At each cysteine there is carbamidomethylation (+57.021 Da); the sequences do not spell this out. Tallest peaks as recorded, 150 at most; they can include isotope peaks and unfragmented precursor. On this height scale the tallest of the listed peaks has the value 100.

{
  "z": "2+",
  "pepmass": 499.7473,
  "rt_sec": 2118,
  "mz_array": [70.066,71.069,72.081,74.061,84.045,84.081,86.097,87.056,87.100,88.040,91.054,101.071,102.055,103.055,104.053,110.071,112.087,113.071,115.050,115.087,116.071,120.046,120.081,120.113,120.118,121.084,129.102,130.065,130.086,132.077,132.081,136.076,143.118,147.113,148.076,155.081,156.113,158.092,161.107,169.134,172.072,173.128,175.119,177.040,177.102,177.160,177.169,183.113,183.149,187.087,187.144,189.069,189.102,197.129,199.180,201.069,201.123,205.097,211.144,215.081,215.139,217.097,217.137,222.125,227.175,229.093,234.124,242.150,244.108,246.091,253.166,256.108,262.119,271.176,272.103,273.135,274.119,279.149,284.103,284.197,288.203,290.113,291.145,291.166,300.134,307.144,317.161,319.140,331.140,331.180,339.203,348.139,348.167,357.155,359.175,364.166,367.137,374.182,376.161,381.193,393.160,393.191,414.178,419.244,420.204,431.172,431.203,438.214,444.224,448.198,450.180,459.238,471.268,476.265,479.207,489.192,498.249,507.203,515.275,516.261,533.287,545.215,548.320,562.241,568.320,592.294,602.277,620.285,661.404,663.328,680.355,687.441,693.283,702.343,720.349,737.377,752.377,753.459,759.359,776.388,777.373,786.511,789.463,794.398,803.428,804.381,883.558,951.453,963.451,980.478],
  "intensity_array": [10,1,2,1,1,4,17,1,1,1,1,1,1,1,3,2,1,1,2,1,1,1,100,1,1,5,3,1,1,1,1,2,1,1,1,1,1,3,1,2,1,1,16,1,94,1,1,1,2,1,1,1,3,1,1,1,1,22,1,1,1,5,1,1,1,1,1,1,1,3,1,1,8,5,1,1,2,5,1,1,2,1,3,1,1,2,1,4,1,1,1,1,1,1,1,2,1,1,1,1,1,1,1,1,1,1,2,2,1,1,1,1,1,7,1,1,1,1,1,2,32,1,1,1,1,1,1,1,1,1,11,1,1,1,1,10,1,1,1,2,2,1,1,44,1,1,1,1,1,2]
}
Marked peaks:
m/z 175.119: y1 +R
m/z 288.203: y2 +L
m/z 419.244: y3 +M
m/z 476.265: y4 +G
m/z 533.287: y5 +G
m/z 680.355: y6 +F
m/z 737.377: y7 +G
m/z 794.398: y8 +G
m/z 205.097: b2 +GF
m/z 262.119: b3 +G
m/z 319.140: b4 +G
m/z 158.092: y1-NH3
m/z 271.176: y2-NH3
m/z 459.238: y4-NH3
m/z 516.261: y5-NH3
m/z 663.328: y6-NH3
m/z 720.349: y7-NH3
m/z 777.373: y8-NH3
m/z 187.087: b2-H2O
m/z 244.108: b3-H2O
m/z 448.198: b5-H2O
m/z 562.241: b7-H2O
m/z 693.283: b8-H2O
m/z 177.102: a2
m/z 234.124: a3
m/z 291.145: a4
m/z 87.056: internal GG-CO
m/z 115.050: internal GG
m/z 189.069: internal GM
m/z 246.091: internal GGM
m/z 359.175: internal GGML
m/z 393.160: internal FGGM
m/z 86.097: immonium L/I
m/z 104.053: immonium M
m/z 112.087: immonium R-NH3
m/z 120.081: immonium F
m/z 87.100: immonium L/I iso1
m/z 121.084: immonium F iso1
Match: GFGGFGGMLR, 99%
Mods: none
Elemental formula: C45H67N13O11S
Mass error: -0.3 ppm
Intensity explained: 79%
Backbone bonds with an ion: 8 of 9
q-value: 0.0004
From protein: Eukaryotic peptide chain release factor subunit 1 (PF3D7_0212300, O96203)
Location: 399-408
Organism: Plasmodium falciparum
Measured neutral mass: 997.480 Da
Residues whose order the peaks leave open: G1-F2

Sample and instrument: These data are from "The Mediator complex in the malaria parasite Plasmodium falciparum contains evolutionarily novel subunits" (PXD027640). The biological material was derived from Plasmodium falciparum 3D7. Experimental condition: strain: 3D7; genotype: PfMed31 HA-tagged; treatment: bait: PfMed31-HA. Protein digestion was performed with trypsin. The peptides were measured on Q Exactive.